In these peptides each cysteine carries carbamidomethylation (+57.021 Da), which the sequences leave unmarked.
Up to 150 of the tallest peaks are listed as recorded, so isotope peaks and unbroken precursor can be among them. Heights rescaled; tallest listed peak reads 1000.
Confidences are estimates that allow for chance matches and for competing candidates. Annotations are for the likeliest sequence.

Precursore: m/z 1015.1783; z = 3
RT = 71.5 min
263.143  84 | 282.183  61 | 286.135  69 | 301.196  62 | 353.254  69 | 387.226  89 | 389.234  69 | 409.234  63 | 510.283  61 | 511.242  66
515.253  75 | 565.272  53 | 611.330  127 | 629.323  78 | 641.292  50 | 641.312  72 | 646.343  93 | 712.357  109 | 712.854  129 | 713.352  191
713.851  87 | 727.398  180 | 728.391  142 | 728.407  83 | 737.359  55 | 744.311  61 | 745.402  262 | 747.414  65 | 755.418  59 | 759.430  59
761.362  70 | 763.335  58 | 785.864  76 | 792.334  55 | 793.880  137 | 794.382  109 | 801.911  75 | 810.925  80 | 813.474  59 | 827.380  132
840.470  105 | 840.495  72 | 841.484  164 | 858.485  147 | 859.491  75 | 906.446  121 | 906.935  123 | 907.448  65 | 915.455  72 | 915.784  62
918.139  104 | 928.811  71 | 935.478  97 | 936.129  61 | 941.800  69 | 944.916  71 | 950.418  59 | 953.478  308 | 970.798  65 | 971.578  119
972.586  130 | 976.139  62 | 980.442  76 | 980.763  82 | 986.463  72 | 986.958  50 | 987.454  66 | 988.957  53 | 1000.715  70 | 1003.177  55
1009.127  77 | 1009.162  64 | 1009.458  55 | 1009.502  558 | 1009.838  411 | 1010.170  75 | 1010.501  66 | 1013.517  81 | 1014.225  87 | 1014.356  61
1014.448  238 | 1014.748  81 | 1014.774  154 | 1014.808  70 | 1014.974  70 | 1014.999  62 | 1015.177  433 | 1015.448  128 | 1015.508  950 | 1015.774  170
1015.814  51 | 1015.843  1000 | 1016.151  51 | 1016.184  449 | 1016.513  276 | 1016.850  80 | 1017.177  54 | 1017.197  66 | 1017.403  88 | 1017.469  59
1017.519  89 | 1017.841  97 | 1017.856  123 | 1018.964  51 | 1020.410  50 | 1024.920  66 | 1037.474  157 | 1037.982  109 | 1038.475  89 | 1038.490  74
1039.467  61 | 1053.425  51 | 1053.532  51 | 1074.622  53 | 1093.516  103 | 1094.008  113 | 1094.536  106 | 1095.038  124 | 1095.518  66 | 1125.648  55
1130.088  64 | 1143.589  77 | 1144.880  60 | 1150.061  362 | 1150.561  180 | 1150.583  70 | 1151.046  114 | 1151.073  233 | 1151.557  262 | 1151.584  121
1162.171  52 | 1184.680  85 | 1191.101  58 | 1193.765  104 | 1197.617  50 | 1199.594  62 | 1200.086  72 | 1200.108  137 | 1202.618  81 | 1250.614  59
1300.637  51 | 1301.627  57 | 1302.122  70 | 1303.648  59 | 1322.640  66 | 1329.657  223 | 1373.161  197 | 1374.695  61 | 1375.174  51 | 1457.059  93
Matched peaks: 641.312 -> y5 | 827.380 -> y6 | 1053.532 -> y8 | 712.357 -> y12++ | 793.880 -> y13++ | 906.446 -> y15++ | 986.463 -> y16++ | 1093.516 -> y18++ | 1150.061 -> y19++ | 1199.594 -> y20++ | 1300.637 -> y22++ | 915.455 -> y24+++ | 387.226 -> b4 | 646.343 -> b7 | 745.402 -> b8 | 858.485 -> b9 | 971.578 -> b10 | 1191.101 -> y20-NH3++ | 282.183 -> b3-H2O | 727.398 -> b8-H2O | 840.495 -> b9-H2O | 1009.162 -> precursor-H2O+++ | 1009.502 -> precursor-NH3+++ | 1015.177 -> precursor+++ | 712.854 -> y12++ iso1 | 713.352 -> y12++ iso2 | 713.851 -> y12++ iso3 | 728.407 -> b8-H2O iso1 | 794.382 -> y13++ iso1 | 859.491 -> b9 iso1 | 915.784 -> y24+++ iso1 | 972.586 -> b10 iso1 | 986.958 -> y16++ iso1 | 987.454 -> y16++ iso2 | 1009.838 -> precursor-NH3+++ iso1 | 1010.170 -> precursor-NH3+++ iso2 | 1010.501 -> precursor-NH3+++ iso3 | 1015.508 -> precursor+++ iso1 | 1015.843 -> precursor+++ iso2 | 1016.184 -> precursor+++ iso3 | 1094.008 -> y18++ iso1 | 1150.561 -> y19++ iso1 | 1200.086 -> y20++ iso1
Possible peptides: {"VSISGTTVILTCPQYPGSEILWQHNDK": "probable, 90%"}
Calculated monoisotopic mass: 3042.5121 Da
Precursor mass error: +0.3 ppm
Explained intensity: 45%
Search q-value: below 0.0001
Species: Homo sapiens
Residues whose order the peaks leave open: V1-I3, P13-Q14, P16-E19, Q23-K27

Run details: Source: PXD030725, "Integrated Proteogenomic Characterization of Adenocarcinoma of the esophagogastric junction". Species sampled: Homo sapiens. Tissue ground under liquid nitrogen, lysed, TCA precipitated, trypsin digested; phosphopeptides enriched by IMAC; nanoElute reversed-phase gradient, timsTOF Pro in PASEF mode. Sample details: material: esophagogastric junction tissue. The digesting enzyme was trypsin.